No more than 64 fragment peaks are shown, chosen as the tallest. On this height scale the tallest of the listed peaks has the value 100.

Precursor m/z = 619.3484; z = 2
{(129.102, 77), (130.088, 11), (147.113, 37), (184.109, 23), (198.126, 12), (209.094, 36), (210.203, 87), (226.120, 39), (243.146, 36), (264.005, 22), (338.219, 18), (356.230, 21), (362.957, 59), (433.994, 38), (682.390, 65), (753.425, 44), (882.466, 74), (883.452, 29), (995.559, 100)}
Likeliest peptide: no reliable match

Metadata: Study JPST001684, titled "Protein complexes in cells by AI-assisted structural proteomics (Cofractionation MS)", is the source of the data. The material is from Bacillus subtilis subsp. subtilis str. 168. Recorded for this sample: strain: 168. Cleaved with trypsin. The mass spectrometer used for acquisition was Q Exactive.